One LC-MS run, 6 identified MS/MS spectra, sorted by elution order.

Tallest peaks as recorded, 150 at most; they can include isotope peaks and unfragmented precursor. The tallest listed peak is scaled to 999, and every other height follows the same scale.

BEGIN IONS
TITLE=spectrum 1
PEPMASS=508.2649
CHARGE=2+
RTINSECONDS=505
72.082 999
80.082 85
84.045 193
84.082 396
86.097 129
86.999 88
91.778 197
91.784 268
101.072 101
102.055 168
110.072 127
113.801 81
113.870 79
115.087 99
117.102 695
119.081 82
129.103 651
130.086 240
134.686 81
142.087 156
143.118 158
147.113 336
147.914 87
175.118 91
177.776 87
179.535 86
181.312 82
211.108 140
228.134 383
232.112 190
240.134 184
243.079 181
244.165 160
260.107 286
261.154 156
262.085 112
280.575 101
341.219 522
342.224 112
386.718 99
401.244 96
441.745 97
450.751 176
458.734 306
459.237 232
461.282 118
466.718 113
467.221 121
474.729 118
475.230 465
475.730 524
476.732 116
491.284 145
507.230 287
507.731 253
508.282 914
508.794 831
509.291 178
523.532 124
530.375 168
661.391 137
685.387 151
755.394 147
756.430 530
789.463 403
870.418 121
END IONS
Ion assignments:
imm. V	72.082
y1-H2O	129.103
y7	756.430
y3	341.219
imm. K-NH3	84.082
y1	147.113
y8^2	458.734
b2	260.107
y1-NH3	130.086
y8^2 13C	459.237
imm. E-H2O	84.045
a2	232.112
imm. E	102.055
y2	244.165
y6	685.387
y3 13C	342.224
Candidate peptides:
#1 VC(+57.02)ASEKPPK - secure, 99%

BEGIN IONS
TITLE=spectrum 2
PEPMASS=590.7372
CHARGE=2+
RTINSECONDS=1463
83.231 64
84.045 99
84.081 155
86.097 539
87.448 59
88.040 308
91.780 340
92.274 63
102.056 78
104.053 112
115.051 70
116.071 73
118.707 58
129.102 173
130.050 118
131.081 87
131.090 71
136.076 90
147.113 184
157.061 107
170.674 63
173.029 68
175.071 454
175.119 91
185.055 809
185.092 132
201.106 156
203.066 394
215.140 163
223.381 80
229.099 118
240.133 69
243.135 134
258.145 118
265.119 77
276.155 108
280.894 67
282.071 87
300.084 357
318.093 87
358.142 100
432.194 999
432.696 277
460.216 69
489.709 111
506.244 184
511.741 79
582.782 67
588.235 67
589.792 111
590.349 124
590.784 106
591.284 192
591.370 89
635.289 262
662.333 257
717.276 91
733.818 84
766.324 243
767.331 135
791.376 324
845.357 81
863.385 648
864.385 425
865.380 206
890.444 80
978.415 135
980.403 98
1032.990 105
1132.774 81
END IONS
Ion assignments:
y7^2	432.194
b2-H2O	185.055
y7	863.385
a2	175.071
y7 13C	864.385
b2	203.066
b3-H2O	300.084
a1	88.040
y7^2 13C	432.696
y5	635.289
y6	766.324
y4	506.244
y1	147.113
y1-H2O	129.102
PM-CO internal	201.106
imm. K-NH3	84.081
y6 13C	767.331
y8	978.415
y2-H2O	258.145
PM internal	229.099
imm. M	104.053
y8^2	489.709
y2	276.155
PME internal	358.142
imm. E-H2O	84.045
PMETEE internal	717.276
b3	318.093
imm. E	102.056
PMETE internal	588.235
Candidate peptides:
#1 DSDPMETEEK - secure, 99%

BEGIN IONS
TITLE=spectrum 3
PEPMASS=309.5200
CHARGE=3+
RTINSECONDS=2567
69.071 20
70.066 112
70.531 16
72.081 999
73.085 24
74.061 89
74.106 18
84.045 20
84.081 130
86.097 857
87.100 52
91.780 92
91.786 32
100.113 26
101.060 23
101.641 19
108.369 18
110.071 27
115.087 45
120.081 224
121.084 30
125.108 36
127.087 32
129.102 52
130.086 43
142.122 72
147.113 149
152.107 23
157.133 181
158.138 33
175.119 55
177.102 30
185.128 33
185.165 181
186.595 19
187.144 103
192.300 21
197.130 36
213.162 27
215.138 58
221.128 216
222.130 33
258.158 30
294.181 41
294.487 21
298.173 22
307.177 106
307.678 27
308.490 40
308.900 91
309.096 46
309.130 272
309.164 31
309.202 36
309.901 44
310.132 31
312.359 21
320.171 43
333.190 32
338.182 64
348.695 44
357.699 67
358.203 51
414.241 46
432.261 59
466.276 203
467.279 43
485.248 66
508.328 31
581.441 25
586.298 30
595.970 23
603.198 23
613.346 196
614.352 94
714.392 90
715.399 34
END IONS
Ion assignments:
imm. V	72.081
imm. L/I	86.097
imm. F	120.081
y3	466.276
y4	613.346
a2	185.165
y1	147.113
imm. K-NH3	84.081
y4^2	307.177
LT-CO internal	187.144
y4 13C	614.352
y5	714.392
y1^2	74.061
y5^2	357.699
LT internal	215.138
imm. L/I 13C	87.100
y1-H2O	129.102
y5^2 13C	358.203
y6^2	414.241
y5-H2O^2	348.695
y1-NH3	130.086
y3 13C	467.279
YR internal	320.171
LT-H2O internal	197.130
y5 13C	715.399
imm. F 13C	121.084
y4^2 13C	307.678
b2	213.162
imm. V 13C	73.085
Candidate peptides:
#1 VLTFYRK - secure, 99%

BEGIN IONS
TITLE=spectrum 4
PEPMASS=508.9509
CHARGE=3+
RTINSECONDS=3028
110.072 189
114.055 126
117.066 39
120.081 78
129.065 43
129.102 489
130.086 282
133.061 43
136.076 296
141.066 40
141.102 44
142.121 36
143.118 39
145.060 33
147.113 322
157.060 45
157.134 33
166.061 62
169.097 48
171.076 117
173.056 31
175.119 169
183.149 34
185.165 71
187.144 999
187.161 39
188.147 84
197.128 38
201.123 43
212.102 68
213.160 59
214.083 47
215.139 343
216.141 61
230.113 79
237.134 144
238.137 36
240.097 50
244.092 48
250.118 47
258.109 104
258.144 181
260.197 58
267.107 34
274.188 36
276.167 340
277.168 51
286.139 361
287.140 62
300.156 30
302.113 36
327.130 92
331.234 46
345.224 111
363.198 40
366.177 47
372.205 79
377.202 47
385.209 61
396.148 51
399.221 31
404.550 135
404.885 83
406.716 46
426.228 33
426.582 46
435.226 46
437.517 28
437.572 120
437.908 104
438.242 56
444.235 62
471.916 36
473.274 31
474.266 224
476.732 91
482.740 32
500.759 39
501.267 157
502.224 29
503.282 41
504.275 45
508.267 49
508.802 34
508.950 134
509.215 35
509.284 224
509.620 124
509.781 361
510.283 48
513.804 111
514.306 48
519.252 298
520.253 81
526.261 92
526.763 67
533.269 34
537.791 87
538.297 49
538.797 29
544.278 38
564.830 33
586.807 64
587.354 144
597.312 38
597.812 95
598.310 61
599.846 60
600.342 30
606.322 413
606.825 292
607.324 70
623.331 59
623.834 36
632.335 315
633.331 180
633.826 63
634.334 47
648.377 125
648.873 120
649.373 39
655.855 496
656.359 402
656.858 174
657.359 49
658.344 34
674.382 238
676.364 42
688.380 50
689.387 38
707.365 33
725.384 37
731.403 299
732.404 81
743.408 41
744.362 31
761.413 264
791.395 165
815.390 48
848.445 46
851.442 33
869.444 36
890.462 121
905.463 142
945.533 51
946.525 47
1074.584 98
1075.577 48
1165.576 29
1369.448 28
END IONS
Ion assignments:
a2	187.144
y11^2	655.855
y1-H2O	129.102
y10^2	606.322
y11^2 13C	656.359
b2	215.139
y1	147.113
y10^2 13C	606.825
y1-NH3	130.086
p^3 13C	509.284
imm. H	110.072
b11^2	633.331
y11^2 13C2	656.858
y10^3	404.550
p^3	508.950
p^3 13C2	509.620
y11^3	437.572
y11^3 13C	437.908
y9	1074.584
b10^2	597.812
y9^2	537.791
a2 13C	188.147
y10^3 13C	404.885
y10^2 13C2	607.324
b10^2 13C	598.310
b2 13C	216.141
y2	260.197
y11^3 13C2	438.242
y8	945.533
y9^2 13C	538.297
y11^2 13C3	657.359
VHE internal	366.177
y3	331.234
p-NH3^3	503.282
y10-H2O^2	597.312
b2-H2O	197.128
y8^2	473.274
ESER internal	502.224
y9^2 13C2	538.797
Candidate peptides:
#1 TIVHESERLEALK - secure, 99%

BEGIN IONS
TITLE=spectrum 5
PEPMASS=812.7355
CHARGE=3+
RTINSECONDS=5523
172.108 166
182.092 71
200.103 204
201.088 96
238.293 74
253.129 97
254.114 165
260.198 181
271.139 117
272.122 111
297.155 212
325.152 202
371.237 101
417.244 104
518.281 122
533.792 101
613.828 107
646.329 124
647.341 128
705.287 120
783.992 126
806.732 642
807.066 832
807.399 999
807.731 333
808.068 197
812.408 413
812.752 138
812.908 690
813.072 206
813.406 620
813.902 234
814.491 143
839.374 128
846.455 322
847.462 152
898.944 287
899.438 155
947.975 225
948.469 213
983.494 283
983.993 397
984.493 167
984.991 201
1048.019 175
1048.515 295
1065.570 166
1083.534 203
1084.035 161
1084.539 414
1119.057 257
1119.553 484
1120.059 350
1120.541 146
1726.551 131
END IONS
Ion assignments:
p-H2O^3 13C2	807.399
p-H2O^3 13C	807.066
p-H2O^3	806.732
y20^2 13C	1119.553
y17^2 13C	983.993
y20^2 13C2	1120.059
p-H2O^3 13C3	807.731
y7	846.455
y18^2 13C	1048.515
y17^2	983.494
y20^2	1119.057
y16^2	947.975
y16^2 13C	948.469
b2	200.103
y19^2	1083.534
b4-NH3	325.152
y17^2 13C3	984.991
y2	260.198
y18^2	1048.019
y17^2 13C2	984.493
a2	172.108
b3-NH3	254.114
y19^2 13C	1084.035
y7 13C	847.462
b16^2	839.374
y5	646.329
y4	518.281
b3	271.139
AAE internal	272.122
b3-H2O	253.129
AE internal	201.088
b2-H2O	182.092
Candidate peptides:
#1 QAAAEAVSERDTDFVSLQEELK - probable, 90%

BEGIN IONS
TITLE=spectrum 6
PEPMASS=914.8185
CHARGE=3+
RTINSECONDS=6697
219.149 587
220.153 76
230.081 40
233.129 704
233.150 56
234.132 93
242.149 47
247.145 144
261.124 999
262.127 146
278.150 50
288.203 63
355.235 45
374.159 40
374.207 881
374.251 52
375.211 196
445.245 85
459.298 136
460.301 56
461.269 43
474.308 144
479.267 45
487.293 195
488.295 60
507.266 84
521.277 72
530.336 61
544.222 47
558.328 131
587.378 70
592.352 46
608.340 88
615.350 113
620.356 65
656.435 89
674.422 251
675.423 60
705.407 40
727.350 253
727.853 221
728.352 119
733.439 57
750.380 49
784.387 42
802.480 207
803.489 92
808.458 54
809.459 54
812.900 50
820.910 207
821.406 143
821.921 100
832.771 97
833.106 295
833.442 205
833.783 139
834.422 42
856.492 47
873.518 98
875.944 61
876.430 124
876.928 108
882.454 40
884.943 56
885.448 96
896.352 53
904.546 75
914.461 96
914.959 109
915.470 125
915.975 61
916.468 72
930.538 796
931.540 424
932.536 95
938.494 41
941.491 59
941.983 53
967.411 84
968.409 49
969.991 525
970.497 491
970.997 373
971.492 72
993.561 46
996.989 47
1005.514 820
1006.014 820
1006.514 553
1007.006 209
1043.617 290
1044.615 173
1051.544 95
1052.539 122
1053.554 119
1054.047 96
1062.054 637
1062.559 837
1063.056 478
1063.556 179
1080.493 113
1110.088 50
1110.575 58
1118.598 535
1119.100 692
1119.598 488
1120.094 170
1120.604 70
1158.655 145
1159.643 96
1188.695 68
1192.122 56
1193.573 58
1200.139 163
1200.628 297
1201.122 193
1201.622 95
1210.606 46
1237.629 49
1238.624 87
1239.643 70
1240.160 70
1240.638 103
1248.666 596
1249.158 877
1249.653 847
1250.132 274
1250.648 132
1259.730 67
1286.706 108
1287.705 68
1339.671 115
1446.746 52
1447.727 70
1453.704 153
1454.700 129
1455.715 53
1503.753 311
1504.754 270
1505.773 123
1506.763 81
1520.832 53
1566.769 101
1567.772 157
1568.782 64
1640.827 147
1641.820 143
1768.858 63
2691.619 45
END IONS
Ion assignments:
PY internal	261.124
PYL internal	374.207
y23^2 13C	1249.158
y23^2 13C2	1249.653
y20^2 13C	1062.559
y19^2	1005.514
y19^2 13C	1006.014
y9	930.538
PY-CO internal	233.129
y21^2 13C	1119.100
y20^2	1062.054
y23^2	1248.666
a2	219.149
y19^2 13C2	1006.514
y21^2	1118.598
y18^2	969.991
y18^2 13C	970.497
y21^2 13C2	1119.598
y20^2 13C2	1063.056
y9 13C	931.540
y18^2 13C2	970.997
y14	1503.753
y10	1043.617
y14 13C	1504.754
y6	674.422
y7	802.480
y15^2	820.910
PYL internal 13C	375.211
PYLI internal	487.293
y20^2 13C3	1063.556
y10 13C	1044.615
y21^2 13C3	1120.094
y22^2	1200.139
b14-NH3	1567.772
y15	1640.827
PY internal 13C	262.127
y11	1158.655
y4	474.308
b2	247.145
y15^2 13C	821.406
y15 13C	1641.820
PYLIA internal	558.328
y16-NH3^2	876.430
PYLIAG internal	615.350
y12	1286.706
y16-NH3^2 13C	876.928
b14-H2O	1566.769
y8	873.518
y23^3	832.771
y16^2 13C	885.448
y9 13C2	932.536
PY-CO internal 13C	234.132
y7 13C	803.489
b4	507.266
a2 13C	220.153
y18^2 13C3	971.492
y23-H2O^2	1239.643
y5	587.378
y23-NH3^2	1240.160
y12 13C	1287.705
b5	620.356
b14-NH3 13C	1568.782
y2	288.203
y16	1768.858
y16-H2O^2	875.944
PYLI internal 13C	488.295
y6 13C	675.423
y17^2	941.491
b6	733.439
y16^2	884.943
y13	1446.746
y21-NH3^2	1110.088
y19-NH3^2	996.989
IQ internal	242.149
y8-NH3	856.492
a5	592.352
LIAG internal	355.235
a4	479.267
b14-NH3^2	784.387
Candidate peptides:
#1 FVPYLIAGIQHGC(+57.02)QDIGAQSLSVLR - secure, 99%

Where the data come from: Origin (species): Mus musculus. Retinal proteomes of inherited retinal degeneration mouse models were compared with age- and sex-matched wild-type mice to find shared disease pathways and possible drug targets in retinitis pigmentosa. This set holds the rd10 cohort reared in darkness to postnatal day 28, then moved to cyclic light and sampled at postnatal day 38, with 6 rd10 and 6 wild-type retinas analysed by data-dependent acquisition. Recorded for this sample: material: retina; genotype: wild type; health: healthy; time: postnatal day 38; setting: dark rearing to postnatal day 28, then cyclic light rearing for 9 days; sex: male. Enzyme used for proteolysis: trypsin. Acquired on Q Exactive with HCD.